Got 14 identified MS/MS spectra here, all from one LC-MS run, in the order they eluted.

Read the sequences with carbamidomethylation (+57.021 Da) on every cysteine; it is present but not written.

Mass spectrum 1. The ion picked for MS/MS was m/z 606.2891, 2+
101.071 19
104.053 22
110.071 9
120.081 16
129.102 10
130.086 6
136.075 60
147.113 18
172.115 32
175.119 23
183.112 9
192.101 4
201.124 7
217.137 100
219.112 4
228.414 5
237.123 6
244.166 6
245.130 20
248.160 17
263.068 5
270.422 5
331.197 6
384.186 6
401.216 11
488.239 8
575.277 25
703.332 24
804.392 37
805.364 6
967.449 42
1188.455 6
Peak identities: 217.14: a2, 136.08: Y immonium, 967.45: y8, 804.39: y7, 575.28: y5, 703.33: y6, 175.12: y1, 104.05: M immonium, 245.13: b2, 101.07: Q immonium, 401.22: y3, 488.24: y4, 384.19: y3-NH3
Shortlist:
1. MLYTQSSPER (0.99)

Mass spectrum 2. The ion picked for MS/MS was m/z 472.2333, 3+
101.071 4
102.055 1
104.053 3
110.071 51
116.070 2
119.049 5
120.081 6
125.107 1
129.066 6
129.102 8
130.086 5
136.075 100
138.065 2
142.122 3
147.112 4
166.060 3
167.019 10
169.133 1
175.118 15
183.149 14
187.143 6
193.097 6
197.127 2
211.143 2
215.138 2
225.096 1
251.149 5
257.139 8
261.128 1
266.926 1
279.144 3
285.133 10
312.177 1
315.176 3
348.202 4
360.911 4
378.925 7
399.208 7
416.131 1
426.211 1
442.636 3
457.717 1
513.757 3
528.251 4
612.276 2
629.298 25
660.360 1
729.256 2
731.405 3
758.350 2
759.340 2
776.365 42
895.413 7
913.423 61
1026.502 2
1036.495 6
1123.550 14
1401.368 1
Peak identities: 136.08: Y immonium, 913.42: y7, 110.07: H immonium, 776.37: y6, 629.30: y5, 175.12: y1, 1123.55: y9, 183.15: int(PI-CO), 285.13: int(HF), 257.14: int(HF-CO), 399.21: y3, 895.41: y7-H2O, 120.08: F immonium, 129.07: b2, 251.15: int(IH), 528.25: y4, 101.07: a2, 348.20: int(PIH), 513.76: y8++, 211.14: int(PI), 1026.50: y8, 758.35: y6-H2O, 759.34: y6-NH3, 612.28: y5-NH3, 102.06: E immonium, 312.18: y2, 225.10: int(SH)
Shortlist:
1. AGYPIHFTESHR (0.99)

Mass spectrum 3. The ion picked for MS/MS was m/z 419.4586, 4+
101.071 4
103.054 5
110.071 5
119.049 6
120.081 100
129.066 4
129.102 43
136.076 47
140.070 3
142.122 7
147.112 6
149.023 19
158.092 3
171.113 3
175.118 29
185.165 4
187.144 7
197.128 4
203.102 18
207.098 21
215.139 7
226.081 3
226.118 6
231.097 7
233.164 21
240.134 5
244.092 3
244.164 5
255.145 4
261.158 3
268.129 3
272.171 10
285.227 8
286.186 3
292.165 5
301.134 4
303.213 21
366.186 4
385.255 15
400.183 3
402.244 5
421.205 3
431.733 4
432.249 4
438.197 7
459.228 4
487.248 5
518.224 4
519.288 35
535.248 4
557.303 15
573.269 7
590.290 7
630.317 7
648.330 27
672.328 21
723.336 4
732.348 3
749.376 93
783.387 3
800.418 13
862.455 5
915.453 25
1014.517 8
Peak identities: 120.08: F immonium, 749.38: y6, 136.08: Y immonium, 519.29: y4, 175.12: y1, 648.33: y5, 233.16: int(FI-CO), 303.21: y2, 203.10: int(TE-CO), 231.10: int(TE), 630.32: y5-H2O, 215.14: int(IT), 187.14: int(IT-CO), 862.46: y7, 292.17: b2, 197.13: int(IT-H2O), 431.73: y7++, 518.22: b4-NH3, 535.25: b4, 366.19: y6-H2O++, 226.08: int(EN-H2O), 244.09: int(EN), 286.19: y2-NH3, 421.21: b3, 158.09: y1-NH3, 268.13: b4++, 261.16: int(FI), 732.35: y6-NH3
Shortlist:
1. YKENMFITESEKR (0.99)
Likely also present: AGLVDKDGDIPR, 3+, precursor 419.23. Ions: 129.07: b2, 272.17: y2, 385.26: y3, 557.30: y5, 672.33: y6, 800.42: y7, 915.45: y8, 1014.52: y9

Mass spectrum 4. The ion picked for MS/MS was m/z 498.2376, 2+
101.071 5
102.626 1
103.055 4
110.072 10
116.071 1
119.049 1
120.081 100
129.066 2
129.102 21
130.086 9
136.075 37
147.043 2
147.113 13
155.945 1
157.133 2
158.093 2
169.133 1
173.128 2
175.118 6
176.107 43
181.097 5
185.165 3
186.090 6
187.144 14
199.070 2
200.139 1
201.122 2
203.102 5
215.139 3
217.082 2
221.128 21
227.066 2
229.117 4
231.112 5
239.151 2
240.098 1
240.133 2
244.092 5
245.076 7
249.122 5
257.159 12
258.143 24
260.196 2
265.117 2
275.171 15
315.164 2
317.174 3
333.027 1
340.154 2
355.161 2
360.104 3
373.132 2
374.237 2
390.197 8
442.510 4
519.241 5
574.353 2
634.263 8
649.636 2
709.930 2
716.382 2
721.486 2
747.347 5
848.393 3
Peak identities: 120.08: F immonium, 258.14: y2-NH3, 221.13: a2, 129.10: y1-H2O, 275.17: y2, 187.14: int(TL-CO), 147.11: y1, 257.16: y2-H2O, 130.09: y1-NH3, 634.26: y5, 390.20: y3, 245.08: int(DE), 244.09: int(DQ), 519.24: y4, 747.35: y6, 101.07: Q immonium, 231.11: b2-H2O, 249.12: b2, 229.12: int(LD), 848.39: y7, 215.14: int(TL), 360.10: int(DED), 227.07: int(DE-H2O), 201.12: int(LD-CO), 217.08: int(DE-CO), 373.13: int(EDQ)
Shortlist:
1. FTLDEDQK (0.99)

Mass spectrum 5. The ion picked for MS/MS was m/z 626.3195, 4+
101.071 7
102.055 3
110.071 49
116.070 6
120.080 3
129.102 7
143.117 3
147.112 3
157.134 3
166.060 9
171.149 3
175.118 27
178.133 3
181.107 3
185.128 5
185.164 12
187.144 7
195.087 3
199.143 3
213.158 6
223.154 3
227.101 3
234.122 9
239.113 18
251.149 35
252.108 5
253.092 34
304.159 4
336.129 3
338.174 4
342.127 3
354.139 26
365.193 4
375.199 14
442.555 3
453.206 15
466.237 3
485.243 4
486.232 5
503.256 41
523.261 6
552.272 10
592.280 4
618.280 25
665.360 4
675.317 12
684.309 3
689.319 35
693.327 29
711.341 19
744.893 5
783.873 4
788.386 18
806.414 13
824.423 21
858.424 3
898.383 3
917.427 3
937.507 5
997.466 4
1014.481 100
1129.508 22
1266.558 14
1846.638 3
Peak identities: 1014.48: y9, 110.07: H immonium, 503.26: y4, 251.15: b2, 689.32: y6, 253.09: int(HD), 693.33: b7-H2O, 175.12: y1, 354.14: int(THD), 618.28: y5, 1129.51: y10, 824.42: b8, 711.34: b7, 788.39: y7, 239.11: int(TH), 453.21: int(VTHD), 1266.56: y11, 375.20: y3, 806.41: b8-H2O, 185.16: int(IV-CO), 101.07: Q immonium, 523.26: b5, 213.16: int(IV), 486.23: y4-NH3, 252.11: int(HN), 744.89: b14++, 937.51: b9, 304.16: y2, 365.19: b3, 485.24: y4-H2O, 592.28: b6-H2O, 997.47: y9-NH3, 223.15: a2, 336.13: int(THD-H2O), 199.14: int(VV), 227.10: int(PE), 466.24: b4, 171.15: int(VV-CO), 684.31: y12++, 342.13: int(DPE), 102.06: E immonium, 917.43: y8
Shortlist:
1. LHNTGSTIIVVTHDPEVADQAER (0.99)

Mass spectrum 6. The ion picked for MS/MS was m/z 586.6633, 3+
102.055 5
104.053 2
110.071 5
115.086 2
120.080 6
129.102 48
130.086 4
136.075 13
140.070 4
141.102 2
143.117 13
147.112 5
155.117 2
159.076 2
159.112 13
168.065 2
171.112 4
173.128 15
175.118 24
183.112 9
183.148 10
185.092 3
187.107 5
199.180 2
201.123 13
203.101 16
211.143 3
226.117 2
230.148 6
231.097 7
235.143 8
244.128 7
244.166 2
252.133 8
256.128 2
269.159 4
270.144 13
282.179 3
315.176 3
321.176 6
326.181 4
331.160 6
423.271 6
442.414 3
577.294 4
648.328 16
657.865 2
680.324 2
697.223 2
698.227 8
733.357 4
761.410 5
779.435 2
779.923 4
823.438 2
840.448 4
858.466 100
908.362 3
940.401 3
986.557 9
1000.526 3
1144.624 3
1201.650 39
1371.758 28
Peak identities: 858.47: y8, 1201.65: y12, 1371.76: y14, 175.12: y1, 648.33: y6, 173.13: a2, 201.12: b2, 270.14: b3-H2O, 159.11: int(SV-CO), 143.12: int(GI-CO), 183.15: int(PI-CO), 183.11: b2-H2O, 986.56: y9, 244.13: int(SVG), 331.16: int(SSVG), 230.15: int(TK), 761.41: y7, 187.11: int(SV), 577.29: y5, 171.11: int(GI), 840.45: y8-H2O, 211.14: int(PI), 282.18: int(PIA), 1144.62: y11, 657.87: y13++, 226.12: int(SVG-H2O), 159.08: int(GT), 779.44: y16++
Shortlist:
1. LSSVGIGGTKPIASLSDR (0.99)

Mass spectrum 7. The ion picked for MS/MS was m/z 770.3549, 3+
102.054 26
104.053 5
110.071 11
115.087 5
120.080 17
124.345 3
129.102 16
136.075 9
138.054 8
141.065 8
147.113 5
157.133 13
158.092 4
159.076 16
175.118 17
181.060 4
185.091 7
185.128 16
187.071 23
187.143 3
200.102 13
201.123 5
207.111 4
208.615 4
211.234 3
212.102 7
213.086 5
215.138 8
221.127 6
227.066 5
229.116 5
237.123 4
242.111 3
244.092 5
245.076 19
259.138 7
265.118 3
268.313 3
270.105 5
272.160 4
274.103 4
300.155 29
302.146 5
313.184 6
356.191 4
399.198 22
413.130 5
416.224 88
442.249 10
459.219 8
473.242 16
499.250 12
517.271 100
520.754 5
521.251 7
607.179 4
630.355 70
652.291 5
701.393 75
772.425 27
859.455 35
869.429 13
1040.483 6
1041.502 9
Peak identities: 517.27: y5, 416.22: y4, 701.39: y7, 630.36: y6, 859.46: y9, 300.16: b3, 772.43: y8, 102.05: E immonium, 187.07: b2, 399.20: y4-NH3, 245.08: int(ED), 175.12: y1, 120.08: F immonium, 185.13: int(IA), 159.08: a2, 200.10: y4-NH3++, 157.13: int(IA-CO), 499.25: b5, 215.14: int(IT), 259.14: y5++, 185.09: int(PS), 313.18: int(IAQ), 227.07: int(ED-H2O), 201.12: int(DI-CO), 302.15: y3-NH3, 229.12: int(DI), 208.62: y4++, 274.10: int(SGE), 272.16: a3, 158.09: y1-NH3, 187.14: int(IT-CO), 242.11: int(PSG)
Shortlist:
1. ADIAQTFGSGEEDESAAITPSGR (0.90)

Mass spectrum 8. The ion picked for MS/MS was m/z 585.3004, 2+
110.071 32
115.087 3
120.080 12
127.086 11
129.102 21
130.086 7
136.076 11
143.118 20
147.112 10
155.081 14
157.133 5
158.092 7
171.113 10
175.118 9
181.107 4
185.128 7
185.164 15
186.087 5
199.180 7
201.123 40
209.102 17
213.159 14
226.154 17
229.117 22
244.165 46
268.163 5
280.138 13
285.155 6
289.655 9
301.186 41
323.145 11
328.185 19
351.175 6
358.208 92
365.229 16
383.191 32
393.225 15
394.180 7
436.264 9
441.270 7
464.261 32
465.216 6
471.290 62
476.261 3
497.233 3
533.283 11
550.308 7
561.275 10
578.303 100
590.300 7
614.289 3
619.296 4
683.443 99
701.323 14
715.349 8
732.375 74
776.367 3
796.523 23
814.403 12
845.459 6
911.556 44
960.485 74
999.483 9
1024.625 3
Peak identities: 143.12: a2, 701.32: y5, 120.08: F immonium, 814.40: y6, 136.08: Y immonium, 171.11: b2, 999.48: y8, 175.12: y1, 158.09: y1-NH3, 285.16: b3, 614.29: y4
Shortlist:
1. AVNALSEYFR (0.90)
Likely also present: LAAHANPGLDIVLIGGPK, 3+, precursor 586.01. Ions: 147.11: y1, 185.13: b2, 244.17: y2, 301.19: y3, 358.21: y4, 393.23: b4, 464.26: b5, 471.29: y5, 578.30: b6, 683.44: y7, 732.38: b8, 796.52: y8, 845.46: b9, 911.56: y9, 960.49: b10

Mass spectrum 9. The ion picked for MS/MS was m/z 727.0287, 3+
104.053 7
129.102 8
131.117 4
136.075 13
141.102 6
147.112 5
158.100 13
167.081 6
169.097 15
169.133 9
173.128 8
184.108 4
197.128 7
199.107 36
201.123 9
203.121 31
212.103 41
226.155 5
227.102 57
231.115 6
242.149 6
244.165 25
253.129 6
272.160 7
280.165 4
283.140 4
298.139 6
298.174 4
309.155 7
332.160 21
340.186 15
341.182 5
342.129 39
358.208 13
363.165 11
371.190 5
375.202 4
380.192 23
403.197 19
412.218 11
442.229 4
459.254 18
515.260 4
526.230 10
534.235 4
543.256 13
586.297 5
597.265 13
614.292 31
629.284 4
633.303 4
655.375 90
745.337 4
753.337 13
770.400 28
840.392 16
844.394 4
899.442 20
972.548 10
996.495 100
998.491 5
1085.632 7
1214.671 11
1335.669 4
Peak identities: 996.50: y9, 655.38: y6, 342.13: int(PED), 614.29: int(PNPAYA), 203.12: a2, 770.40: y7, 244.17: y2, 380.19: int(PNPA), 332.16: int(PAY), 899.44: y8, 403.20: int(PAYA), 459.25: y4, 340.19: int(PEL), 358.21: y3, 136.08: Y immonium, 543.26: int(PNPAY), 412.22: int(PVTN), 129.10: y1-H2O, 104.05: M immonium, 309.16: int(PNP), 298.14: int(APE), 231.12: b2, 226.16: y2-H2O, 147.11: y1, 341.18: y3-NH3, 844.39: b8, 298.17: int(PVT), 1335.67: y12, 442.23: y4-NH3, 280.17: int(PVT-H2O), 283.14: int(NPA)
Shortlist:
1. MVPNPAYAPELPEDPVTNPK (0.99)

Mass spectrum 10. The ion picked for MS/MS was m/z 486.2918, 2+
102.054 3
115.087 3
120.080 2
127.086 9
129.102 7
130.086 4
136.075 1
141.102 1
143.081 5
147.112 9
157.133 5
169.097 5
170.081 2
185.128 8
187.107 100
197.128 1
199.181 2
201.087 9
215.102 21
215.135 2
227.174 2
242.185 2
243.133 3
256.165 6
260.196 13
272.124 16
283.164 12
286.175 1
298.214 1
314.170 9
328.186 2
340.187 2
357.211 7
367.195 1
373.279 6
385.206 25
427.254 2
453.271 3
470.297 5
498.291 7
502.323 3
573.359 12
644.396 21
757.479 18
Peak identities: 187.11: a2, 385.21: int(LAAE), 215.10: b2, 644.40: y6, 757.48: y7, 272.12: int(AAE), 260.20: y2, 573.36: y5, 147.11: y1, 201.09: int(AE), 314.17: int(AEI), 185.13: int(LA), 129.10: y1-H2O, 256.17: int(LAA), 373.28: y3, 143.08: int(AA), 157.13: int(LA-CO), 130.09: y1-NH3, 502.32: y4, 115.09: int(AA-CO), 102.05: E immonium, 243.13: int(EI), 199.18: int(IL-CO), 427.25: int(AEIL), 328.19: b3, 227.17: int(IL), 242.19: y2-H2O
Shortlist:
1. DVLAAEILK (0.99)

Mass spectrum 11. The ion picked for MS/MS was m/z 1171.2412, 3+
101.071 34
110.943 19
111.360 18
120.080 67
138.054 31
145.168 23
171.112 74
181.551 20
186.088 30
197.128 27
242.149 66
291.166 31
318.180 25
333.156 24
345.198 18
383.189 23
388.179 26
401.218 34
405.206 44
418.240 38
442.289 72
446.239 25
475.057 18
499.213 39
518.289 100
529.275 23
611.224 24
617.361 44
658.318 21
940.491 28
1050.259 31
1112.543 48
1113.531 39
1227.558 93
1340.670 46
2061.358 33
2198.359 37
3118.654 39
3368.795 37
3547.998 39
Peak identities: 518.29: y5, 1227.56: y11, 171.11: b2, 120.08: F immonium, 242.15: b3, 1112.54: y10, 1340.67: y12, 405.21: y4, 617.36: y6, 499.21: int(PGAGTD), 418.24: a5, 101.07: Q immonium, 291.17: y3, 186.09: int(QG), 940.49: y8, 388.18: y4-NH3, 318.18: int(FGL), 446.24: b5, 333.16: int(GAFG)
Shortlist:
1. IGAFGLTEPGAGTDAQGQQTTAVLDGDHWVLNGSK (0.90)

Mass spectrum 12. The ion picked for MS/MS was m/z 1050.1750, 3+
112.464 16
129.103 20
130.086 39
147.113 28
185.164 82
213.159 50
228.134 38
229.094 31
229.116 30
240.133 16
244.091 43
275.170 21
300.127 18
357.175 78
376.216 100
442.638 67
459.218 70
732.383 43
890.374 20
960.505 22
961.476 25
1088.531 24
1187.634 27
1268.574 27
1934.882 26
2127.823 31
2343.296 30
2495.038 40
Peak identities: 376.22: y3, 185.16: a2, 357.18: int(VQE), 213.16: b2, 732.38: y6, 130.09: y1-NH3, 147.11: y1, 1187.63: y10, 960.51: y8, 275.17: y2, 129.10: y1-H2O, 300.13: int(NNA)
Shortlist:
1. VITDSMDEMASGAIQINNAVQEVNEITQK (0.90)

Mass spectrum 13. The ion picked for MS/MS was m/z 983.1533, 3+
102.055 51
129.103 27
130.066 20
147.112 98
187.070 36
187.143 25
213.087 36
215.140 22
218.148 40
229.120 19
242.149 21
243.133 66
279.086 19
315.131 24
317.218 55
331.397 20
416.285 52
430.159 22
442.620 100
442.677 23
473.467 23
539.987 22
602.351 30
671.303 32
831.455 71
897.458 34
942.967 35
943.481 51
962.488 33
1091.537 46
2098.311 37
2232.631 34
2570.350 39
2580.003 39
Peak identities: 147.11: y1, 831.46: y8, 317.22: y3, 416.29: y4, 102.06: E immonium, 1091.54: y10, 218.15: y2, 897.46: b9, 962.49: y9, 671.30: b7, 602.35: y6, 129.10: y1-H2O, 315.13: int(QAD), 430.16: int(QADD), 242.15: b3
Shortlist:
1. AGIQADDLITEIEGESTIEMTQADVVAK (0.90)

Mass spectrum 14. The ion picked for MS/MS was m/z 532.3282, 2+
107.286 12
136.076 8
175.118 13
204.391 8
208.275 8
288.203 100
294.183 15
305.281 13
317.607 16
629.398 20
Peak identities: 288.20: y2, 629.40: y5, 294.18: a3, 175.12: y1
Shortlist:
1. [-17.0265]-QPLLLIDIR (0.90)

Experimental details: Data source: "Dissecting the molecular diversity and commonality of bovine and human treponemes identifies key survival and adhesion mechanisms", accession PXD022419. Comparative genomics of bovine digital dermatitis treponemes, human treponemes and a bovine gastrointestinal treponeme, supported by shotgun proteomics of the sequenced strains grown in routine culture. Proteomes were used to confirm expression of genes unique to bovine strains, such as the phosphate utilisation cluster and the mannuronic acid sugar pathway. Digestion was done with trypsin. Recorded on Q Exactive.